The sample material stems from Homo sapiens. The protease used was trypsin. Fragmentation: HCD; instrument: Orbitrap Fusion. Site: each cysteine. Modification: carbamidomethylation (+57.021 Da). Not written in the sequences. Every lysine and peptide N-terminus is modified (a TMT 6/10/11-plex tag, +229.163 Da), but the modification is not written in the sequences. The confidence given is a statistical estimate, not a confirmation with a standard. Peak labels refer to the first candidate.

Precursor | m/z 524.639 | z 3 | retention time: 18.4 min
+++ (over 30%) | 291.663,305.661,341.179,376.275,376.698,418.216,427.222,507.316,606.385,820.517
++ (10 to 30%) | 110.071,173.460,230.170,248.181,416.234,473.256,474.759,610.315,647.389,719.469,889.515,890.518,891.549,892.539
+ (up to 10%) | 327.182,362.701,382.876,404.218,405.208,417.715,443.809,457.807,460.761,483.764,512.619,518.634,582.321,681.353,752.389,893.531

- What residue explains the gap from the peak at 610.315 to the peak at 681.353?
  For a gap of 71.038, the match is alanine (A), with residue mass 71.037.

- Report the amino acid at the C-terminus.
  Lysine (K)

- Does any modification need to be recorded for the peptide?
  No modification to report.

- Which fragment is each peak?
  418.22 -> b(7)-H2O 2+, 507.32 -> y(2), 305.66 -> b(4) 2+, 606.39 -> y(3), 341.18 -> b(5) 2+, 376.70 -> b(6) 2+, 376.28 -> y(1), 427.22 -> b(7) 2+, 820.52 -> y(5), 719.47 -> y(4), 473.26 -> b(3), 230.17 -> cleaved tag, 110.07 -> imm(H), 610.32 -> b(4), 891.55 -> y(6), 474.76 -> b(8)-H2O 2+, 416.23 -> b(2), 681.35 -> b(5), 483.76 -> b(8) 2+, 752.39 -> b(6), 518.63 -> parent-H2O 3+, 582.32 -> a(4)

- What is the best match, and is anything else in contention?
  ADGHAATLVMK - 0.99

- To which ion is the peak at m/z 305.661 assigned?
  m/z 305.661, ion b(4) 2+, the first 4 residues (ADGH), charge 2+.

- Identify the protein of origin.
  Conserved oligomeric Golgi complex subunit 7 (COG7, P83436), residues 33 to 43.

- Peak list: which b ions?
  b2, b3, b4, b5, b6, b7 and b8.

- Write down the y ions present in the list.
  y1, y2, y3, y4, y5 and y6.